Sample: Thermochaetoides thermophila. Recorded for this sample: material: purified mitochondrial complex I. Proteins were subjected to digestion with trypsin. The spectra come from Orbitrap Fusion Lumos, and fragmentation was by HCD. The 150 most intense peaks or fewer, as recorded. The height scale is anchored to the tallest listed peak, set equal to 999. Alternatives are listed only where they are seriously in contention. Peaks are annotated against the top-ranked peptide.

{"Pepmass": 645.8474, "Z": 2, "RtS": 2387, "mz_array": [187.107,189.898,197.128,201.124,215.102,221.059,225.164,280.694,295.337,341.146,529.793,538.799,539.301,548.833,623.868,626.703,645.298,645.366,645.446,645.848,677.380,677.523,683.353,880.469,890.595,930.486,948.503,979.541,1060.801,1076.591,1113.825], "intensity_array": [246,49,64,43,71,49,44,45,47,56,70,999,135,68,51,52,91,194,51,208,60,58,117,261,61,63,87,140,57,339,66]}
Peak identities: y7 880.47 | y8 +V 979.54 | y9 +P 1076.59 | y9++ 538.80 | b2 +DV 215.10 | y9-H2O++ 529.79 | a2 187.11 | p++ 645.85 | internal-VP 197.13 | y9++ iso1 539.30
Rank 1: DVPVGIREFMK - 90%
Elemental formula: C58H95N15O16S | Calculated mass: 1289.6802 Da | Mass error: +0.0 ppm | Share of listed intensity explained: 64% | Backbone bonds with an ion: 3 of 10 | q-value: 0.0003 | Source protein: Oxidoreductase-like domain-containing protein (CTHT_0044890, G0S982) | Organism: Chaetomium thermophilum | Measured neutral mass: 1289.680 Da